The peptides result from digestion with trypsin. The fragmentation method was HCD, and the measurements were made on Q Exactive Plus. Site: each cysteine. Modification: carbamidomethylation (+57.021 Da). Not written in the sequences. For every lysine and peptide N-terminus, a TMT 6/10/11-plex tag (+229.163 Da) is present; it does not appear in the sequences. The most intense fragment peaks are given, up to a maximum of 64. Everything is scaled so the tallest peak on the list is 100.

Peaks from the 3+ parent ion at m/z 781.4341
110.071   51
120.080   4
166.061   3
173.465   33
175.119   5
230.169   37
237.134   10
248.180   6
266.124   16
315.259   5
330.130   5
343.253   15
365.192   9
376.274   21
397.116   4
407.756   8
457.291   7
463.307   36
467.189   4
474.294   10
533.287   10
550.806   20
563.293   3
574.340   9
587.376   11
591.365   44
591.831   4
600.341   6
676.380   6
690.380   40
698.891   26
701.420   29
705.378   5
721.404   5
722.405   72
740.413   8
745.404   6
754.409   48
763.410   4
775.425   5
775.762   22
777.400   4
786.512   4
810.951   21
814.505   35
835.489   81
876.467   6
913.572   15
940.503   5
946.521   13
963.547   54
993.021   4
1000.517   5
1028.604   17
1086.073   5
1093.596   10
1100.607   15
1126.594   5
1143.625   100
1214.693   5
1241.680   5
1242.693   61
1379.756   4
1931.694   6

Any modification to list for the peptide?
No modifications to list.

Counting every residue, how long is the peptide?
Peptide length = 16 residues.

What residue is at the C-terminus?
It is lysine (K).

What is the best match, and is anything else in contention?
IMLNLVDDVHQLMQSK
P(correct): 99%

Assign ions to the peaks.
immonium H at 110.071 | tag ion at 230.169 | int. VH at 237.134 | int. HQ at 266.124 | a1 at 315.259 | int. VDD at 330.130 | b1 at 343.253 | int. VHQ at 365.192 | y1 at 376.274 | y2 at 463.307 | int. DDVH at 467.189 | b2 at 474.294 | y7^2 at 550.806 | y3-17 at 574.340 | b3 at 587.376 | y3 at 591.365 | y8-17^2 at 591.831 | y8^2 at 600.341 | b10^2 at 690.380 | b4 at 701.420 | y4-17 at 705.378 | y4 at 722.405 | b11-18^2 at 745.404 | b11^2 at 754.409 | prec-18^3 at 775.425 | prec-17^3 at 775.762 | a5 at 786.512 | b12^2 at 810.951 | b5 at 814.505 | y5 at 835.489 | b13^2 at 876.467 | b6 at 913.572 | b14^2 at 940.503 | y6-17 at 946.521 | y6 at 963.547 | y15^2 at 1000.517 | b7 at 1028.604 | y7 at 1100.607 | b8-17 at 1126.594 | b8 at 1143.625 | a9 at 1214.693 | b9 at 1242.693 | b10 at 1379.756